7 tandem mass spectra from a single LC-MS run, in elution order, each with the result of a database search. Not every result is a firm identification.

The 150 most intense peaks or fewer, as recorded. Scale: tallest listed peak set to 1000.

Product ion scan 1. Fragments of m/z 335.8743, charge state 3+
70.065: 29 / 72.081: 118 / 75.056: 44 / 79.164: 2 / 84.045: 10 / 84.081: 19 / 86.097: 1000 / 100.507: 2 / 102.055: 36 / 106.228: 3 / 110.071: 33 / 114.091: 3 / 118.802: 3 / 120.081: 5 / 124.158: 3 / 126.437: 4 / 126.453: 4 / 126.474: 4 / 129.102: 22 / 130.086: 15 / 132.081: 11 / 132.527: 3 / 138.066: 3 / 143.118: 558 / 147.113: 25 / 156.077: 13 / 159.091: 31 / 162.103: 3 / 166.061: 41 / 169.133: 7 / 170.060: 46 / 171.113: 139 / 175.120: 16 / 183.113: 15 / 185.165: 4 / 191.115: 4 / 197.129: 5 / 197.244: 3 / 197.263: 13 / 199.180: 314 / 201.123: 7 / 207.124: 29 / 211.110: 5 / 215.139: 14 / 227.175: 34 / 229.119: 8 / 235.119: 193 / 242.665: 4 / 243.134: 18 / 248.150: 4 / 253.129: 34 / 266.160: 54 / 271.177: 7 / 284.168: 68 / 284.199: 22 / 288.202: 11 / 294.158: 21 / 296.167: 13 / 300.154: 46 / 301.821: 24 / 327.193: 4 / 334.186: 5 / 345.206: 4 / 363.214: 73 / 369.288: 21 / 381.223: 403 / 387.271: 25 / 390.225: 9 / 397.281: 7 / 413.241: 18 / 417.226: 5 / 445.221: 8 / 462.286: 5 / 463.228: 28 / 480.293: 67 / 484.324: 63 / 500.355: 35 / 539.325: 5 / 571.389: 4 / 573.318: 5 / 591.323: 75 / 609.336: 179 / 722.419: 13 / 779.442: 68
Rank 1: none found

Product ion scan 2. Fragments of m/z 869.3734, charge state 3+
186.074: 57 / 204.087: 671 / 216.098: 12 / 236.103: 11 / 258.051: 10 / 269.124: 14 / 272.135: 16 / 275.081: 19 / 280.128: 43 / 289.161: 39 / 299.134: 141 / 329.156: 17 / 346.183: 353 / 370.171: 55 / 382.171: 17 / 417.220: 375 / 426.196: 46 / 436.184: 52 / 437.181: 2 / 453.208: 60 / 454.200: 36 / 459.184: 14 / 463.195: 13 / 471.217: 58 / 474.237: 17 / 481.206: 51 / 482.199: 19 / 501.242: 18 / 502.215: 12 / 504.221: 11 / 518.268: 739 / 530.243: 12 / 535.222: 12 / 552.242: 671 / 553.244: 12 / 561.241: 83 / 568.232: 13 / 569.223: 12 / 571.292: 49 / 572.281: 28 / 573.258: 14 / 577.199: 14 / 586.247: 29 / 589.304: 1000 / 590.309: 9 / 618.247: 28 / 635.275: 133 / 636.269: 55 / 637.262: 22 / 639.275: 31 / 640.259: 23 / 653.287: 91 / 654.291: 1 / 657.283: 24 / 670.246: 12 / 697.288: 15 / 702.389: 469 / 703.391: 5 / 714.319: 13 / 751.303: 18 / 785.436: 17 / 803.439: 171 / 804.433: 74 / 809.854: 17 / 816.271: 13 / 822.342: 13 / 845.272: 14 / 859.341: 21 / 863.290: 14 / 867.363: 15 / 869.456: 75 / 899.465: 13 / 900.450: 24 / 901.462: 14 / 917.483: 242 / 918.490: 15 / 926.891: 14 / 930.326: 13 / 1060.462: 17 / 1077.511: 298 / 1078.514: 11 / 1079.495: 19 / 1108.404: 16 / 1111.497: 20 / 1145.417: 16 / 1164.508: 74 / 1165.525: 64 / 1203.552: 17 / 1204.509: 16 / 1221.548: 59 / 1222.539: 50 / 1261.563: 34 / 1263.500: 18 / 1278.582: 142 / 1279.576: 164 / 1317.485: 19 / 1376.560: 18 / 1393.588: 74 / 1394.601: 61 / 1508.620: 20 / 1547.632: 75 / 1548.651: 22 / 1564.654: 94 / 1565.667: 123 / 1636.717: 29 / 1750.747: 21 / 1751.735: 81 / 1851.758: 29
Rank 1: no reliable match

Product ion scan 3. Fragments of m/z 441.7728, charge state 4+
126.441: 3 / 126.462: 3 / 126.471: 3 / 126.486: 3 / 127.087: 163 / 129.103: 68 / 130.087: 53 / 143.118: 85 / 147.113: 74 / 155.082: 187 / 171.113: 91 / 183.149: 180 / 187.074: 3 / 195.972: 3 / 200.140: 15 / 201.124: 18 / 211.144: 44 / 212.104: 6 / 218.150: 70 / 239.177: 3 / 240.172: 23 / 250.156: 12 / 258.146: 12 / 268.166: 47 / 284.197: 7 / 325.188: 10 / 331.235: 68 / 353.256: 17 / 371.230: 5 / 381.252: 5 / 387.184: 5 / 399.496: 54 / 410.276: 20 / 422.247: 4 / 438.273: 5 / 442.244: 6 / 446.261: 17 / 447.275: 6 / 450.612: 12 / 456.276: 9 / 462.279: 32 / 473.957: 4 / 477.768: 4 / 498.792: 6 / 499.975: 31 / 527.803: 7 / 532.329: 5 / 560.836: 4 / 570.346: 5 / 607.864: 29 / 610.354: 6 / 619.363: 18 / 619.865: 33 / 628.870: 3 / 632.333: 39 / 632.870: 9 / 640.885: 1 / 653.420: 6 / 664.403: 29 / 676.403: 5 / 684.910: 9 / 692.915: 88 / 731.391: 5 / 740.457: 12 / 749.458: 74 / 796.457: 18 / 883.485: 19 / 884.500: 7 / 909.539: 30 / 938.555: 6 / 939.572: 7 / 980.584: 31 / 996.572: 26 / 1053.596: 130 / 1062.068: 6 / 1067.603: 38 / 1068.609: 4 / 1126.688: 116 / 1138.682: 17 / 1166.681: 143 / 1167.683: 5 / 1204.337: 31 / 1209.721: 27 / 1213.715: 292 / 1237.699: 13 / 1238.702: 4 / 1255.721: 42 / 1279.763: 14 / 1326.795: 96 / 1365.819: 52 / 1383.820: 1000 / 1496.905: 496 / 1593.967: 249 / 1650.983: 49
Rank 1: no reliable match

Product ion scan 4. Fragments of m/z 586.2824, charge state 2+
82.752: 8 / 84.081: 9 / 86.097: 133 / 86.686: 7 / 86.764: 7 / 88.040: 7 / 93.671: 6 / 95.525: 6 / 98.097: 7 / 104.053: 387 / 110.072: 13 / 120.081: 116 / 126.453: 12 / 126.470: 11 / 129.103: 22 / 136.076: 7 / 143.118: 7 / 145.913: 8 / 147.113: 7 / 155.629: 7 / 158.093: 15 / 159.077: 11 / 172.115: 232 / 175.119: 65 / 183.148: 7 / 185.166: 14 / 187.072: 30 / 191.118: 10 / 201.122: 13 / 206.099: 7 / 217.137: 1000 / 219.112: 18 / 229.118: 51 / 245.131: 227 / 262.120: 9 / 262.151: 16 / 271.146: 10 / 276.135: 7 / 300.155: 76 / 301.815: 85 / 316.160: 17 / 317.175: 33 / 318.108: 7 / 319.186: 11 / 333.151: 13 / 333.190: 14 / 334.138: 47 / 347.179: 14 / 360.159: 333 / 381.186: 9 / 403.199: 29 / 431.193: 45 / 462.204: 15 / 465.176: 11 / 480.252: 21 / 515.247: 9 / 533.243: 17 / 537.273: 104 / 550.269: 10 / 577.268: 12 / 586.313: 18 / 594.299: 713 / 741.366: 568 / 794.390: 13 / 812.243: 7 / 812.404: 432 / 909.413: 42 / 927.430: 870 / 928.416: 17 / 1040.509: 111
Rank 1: unassigned

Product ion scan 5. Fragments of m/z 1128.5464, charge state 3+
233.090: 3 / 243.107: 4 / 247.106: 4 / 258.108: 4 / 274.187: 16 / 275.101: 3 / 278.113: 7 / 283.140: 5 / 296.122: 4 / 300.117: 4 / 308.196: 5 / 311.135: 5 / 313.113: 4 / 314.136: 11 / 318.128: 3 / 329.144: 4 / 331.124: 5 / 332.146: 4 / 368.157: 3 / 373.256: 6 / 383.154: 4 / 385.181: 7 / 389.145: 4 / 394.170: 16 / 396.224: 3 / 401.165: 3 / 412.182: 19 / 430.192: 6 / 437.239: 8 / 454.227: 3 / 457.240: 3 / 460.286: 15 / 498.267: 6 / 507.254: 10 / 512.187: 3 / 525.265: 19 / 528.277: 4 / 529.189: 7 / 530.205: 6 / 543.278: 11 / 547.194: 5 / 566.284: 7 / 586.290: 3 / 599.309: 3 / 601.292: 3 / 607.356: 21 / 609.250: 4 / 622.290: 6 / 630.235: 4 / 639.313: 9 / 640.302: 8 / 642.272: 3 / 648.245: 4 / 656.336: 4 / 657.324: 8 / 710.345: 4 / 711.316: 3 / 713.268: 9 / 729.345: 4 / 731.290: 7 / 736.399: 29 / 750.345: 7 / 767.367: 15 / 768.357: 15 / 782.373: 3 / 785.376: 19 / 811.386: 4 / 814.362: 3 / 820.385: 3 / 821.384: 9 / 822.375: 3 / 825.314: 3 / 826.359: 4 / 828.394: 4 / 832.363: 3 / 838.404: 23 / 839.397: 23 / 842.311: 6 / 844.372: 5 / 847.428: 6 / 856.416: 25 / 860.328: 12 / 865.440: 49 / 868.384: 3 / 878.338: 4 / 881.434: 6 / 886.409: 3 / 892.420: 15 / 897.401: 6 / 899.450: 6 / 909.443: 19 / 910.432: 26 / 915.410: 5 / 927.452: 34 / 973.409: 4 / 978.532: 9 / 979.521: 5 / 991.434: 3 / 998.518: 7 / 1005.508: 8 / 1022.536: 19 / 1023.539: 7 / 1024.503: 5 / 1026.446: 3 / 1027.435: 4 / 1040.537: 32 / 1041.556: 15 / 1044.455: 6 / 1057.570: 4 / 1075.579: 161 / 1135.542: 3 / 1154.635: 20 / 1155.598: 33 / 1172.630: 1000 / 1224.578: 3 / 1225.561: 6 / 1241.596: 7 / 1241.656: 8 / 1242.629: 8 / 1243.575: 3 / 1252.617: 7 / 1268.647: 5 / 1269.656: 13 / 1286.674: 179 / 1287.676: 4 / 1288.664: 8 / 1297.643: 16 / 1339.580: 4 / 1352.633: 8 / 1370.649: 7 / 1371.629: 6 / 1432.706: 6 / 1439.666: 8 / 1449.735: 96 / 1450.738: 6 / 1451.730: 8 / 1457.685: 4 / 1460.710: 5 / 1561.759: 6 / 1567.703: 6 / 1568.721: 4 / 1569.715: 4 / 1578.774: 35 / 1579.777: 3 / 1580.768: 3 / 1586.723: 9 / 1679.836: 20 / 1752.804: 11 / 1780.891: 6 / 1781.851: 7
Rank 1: unknown

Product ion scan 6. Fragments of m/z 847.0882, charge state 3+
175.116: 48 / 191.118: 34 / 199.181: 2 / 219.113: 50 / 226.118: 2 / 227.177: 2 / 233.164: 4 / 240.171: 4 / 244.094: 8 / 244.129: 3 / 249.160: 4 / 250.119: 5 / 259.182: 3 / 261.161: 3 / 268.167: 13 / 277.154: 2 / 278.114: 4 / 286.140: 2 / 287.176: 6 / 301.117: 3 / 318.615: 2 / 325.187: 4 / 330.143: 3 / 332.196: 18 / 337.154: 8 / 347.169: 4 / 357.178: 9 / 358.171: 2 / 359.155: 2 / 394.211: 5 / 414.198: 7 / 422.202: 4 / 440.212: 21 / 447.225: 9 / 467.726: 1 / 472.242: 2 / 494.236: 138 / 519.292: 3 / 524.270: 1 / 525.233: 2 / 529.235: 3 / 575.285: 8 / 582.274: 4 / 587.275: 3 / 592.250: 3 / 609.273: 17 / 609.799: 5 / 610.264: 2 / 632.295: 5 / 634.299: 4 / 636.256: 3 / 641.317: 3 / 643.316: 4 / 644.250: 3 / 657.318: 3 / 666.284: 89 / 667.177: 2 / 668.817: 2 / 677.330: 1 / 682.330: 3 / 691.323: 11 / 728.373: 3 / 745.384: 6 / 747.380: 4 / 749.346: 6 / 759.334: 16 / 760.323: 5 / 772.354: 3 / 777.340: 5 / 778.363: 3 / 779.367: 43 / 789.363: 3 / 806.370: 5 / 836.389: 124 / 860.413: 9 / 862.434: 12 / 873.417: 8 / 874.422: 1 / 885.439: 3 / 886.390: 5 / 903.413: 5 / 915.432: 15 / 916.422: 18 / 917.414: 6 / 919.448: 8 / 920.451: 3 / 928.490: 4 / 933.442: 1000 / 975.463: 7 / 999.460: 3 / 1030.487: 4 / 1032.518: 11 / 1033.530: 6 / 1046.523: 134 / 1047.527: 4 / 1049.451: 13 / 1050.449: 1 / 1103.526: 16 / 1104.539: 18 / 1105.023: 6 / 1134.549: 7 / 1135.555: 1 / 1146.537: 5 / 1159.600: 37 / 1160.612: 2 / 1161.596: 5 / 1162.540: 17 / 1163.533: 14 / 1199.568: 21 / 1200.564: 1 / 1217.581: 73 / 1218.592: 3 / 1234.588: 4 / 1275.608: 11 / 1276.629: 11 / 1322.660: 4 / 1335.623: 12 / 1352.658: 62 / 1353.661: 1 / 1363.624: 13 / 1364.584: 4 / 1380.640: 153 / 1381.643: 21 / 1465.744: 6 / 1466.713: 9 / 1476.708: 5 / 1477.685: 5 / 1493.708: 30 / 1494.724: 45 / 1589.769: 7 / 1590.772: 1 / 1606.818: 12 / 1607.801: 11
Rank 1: no confident match

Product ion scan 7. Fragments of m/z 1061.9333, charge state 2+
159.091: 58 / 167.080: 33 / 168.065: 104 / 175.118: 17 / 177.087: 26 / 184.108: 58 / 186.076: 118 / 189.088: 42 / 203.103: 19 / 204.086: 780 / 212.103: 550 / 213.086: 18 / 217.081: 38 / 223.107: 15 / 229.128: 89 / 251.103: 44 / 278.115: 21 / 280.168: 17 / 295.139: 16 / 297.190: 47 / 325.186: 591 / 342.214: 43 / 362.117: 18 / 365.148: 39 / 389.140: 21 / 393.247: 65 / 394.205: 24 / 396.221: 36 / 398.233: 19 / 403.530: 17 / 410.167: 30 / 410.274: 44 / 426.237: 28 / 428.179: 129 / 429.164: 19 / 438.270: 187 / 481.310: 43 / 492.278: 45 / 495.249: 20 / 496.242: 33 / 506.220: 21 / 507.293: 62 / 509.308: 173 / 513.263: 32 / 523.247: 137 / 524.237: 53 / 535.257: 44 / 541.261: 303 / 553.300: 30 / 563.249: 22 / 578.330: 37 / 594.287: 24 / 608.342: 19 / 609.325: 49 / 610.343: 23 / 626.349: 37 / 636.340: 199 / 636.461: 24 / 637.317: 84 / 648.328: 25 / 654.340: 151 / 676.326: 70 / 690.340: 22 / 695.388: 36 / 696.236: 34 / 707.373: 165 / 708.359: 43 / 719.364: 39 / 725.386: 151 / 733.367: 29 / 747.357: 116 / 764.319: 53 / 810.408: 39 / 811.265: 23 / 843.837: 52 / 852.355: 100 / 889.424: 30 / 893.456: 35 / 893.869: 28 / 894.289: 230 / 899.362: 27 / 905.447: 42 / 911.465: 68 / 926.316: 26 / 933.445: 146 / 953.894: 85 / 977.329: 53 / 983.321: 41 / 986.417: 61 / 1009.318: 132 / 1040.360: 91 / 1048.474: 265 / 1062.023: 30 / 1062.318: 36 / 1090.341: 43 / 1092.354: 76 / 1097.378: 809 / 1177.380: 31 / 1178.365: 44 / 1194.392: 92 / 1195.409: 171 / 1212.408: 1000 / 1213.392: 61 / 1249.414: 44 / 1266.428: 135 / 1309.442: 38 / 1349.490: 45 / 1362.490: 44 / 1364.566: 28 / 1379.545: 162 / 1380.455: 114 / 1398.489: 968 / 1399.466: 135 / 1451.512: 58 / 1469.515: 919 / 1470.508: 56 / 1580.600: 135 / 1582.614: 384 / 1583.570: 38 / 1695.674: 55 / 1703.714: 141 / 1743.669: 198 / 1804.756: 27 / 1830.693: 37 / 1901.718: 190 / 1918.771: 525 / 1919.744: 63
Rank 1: no peptide assigned

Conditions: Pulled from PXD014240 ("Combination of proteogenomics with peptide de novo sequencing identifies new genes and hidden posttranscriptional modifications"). Species sampled: Sordaria macrospora. Recorded for this sample: strain: R19027 (wild type); genotype: wild type; genome: PRJNA391581; material: mycelium; time: 7 days; medium: BMM liquid medium; method: trypsin digestion, pH 8. Proteins were subjected to digestion with trypsin.